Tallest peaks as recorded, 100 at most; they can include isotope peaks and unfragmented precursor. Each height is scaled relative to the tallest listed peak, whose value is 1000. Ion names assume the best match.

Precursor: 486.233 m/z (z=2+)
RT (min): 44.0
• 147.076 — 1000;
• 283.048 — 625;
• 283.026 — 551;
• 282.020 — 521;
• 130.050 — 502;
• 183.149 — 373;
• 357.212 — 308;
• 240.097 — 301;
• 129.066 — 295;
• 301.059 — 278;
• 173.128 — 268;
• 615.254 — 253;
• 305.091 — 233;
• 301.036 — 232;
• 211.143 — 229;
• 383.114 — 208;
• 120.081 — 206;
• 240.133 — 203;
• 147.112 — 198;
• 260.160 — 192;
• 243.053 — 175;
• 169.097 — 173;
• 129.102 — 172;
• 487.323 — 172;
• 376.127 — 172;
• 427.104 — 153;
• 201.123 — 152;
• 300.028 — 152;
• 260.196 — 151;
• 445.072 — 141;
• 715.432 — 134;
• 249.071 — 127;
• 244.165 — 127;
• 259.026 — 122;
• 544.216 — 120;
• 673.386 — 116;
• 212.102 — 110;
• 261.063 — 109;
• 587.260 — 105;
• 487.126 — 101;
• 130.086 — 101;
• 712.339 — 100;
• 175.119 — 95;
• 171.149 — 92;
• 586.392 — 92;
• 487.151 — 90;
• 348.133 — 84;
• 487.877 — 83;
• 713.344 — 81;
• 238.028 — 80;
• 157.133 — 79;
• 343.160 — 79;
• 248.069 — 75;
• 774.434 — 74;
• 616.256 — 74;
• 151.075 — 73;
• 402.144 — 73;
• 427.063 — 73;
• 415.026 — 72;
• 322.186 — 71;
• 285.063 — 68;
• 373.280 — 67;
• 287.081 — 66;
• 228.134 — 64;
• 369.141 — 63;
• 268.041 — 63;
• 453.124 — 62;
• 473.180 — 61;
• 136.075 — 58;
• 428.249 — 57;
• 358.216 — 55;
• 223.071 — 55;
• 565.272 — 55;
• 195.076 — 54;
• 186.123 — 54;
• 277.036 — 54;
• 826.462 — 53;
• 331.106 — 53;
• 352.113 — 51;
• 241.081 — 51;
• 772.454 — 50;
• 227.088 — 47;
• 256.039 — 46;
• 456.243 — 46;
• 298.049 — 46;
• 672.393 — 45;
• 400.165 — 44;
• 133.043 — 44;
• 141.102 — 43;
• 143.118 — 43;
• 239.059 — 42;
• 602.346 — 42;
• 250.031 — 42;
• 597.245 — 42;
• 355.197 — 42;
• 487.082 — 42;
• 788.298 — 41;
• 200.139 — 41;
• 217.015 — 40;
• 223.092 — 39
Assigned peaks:
m/z 129.066: y_1-H2O
m/z 130.050: y_1-NH3
m/z 133.043: a_1
m/z 147.076: y_1
m/z 240.133: internal APA
m/z 248.069: b_2
m/z 260.160: y_2
m/z 287.081: b_3-H2O
m/z 305.091: b_3
m/z 348.133: a_4
m/z 357.212: y_3
m/z 358.216: y_3 iso1
m/z 376.127: b_4
m/z 428.249: y_4
m/z 473.180: b_5
m/z 544.216: b_6
m/z 587.260: a_7
m/z 597.245: b_7-H2O
m/z 615.254: b_7
m/z 616.256: b_7 iso1
Suggested sequence: C[Carbamidomethyl]SGAPAAPLQ (confident, 99%)
Modifications: carbamidomethylation on C1; Monoisotopic mass: 970.4542 Da; Bonds covered: 8 of 9; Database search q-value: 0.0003; Stretches of unproven order: C1-S2

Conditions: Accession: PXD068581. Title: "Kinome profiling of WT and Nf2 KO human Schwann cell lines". The biological source of the sample is Homo sapiens. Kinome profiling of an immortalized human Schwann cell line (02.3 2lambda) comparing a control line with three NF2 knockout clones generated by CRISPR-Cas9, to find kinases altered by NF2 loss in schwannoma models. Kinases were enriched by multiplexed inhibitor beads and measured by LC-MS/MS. Experimental condition: strain: hTERT ipn02.3 2lambda Schwann cell line; material: cultured Schwann cells; genotype: NF2 knockout; clone: NF2 knockout clone 3; medium: DMEM with 10% fetal bovine serum; extract: multiplexed kinase inhibitor bead (MIB) enrichment. The sample was digested using trypsin. The instrument was Q Exactive HF, and the fragmentation method was HCD.